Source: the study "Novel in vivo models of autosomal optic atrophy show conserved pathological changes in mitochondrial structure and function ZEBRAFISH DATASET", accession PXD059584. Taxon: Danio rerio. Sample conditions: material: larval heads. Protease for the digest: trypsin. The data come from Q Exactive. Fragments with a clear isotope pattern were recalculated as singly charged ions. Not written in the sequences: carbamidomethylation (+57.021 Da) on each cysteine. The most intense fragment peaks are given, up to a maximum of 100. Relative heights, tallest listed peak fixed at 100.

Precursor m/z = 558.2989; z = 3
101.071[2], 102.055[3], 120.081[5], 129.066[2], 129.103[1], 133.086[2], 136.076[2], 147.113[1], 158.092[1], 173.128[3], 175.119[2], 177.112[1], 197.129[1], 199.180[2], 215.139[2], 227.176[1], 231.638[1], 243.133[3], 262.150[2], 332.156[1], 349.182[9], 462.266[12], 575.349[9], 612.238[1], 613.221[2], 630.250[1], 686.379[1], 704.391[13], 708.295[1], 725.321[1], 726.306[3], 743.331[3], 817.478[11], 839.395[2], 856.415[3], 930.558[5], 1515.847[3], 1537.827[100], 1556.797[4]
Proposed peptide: GAGTDNNILIEILSSR (confidence 99%)
Error: -2.6 ppm | Share of listed intensity explained: 41% | Bonds covered: 10 of 15 | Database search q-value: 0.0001 | Source protein: Annexin (anxa3a, A0A8M1N272) | Order not shown by the fragments: G1-A2, G3-N7
Peak annotations: 704.391 -> y6, 462.266 -> y4, 817.478 -> y7, 575.349 -> y5, 349.182 -> y3, 930.558 -> y8, 726.306 -> b8-NH3, 743.331 -> b8, 102.055 -> immonium E, 856.415 -> b9, 175.119 -> y1, 613.221 -> b7-NH3, 839.395 -> b9-NH3, 129.066 -> b2, 262.150 -> y2, 101.071 -> a2, 630.250 -> b7, 725.321 -> b8-H2O, 158.092 -> a3, 686.379 -> y6-H2O, 332.156 -> y3-NH3, 231.638 -> y4^2+, 612.238 -> b7-H2O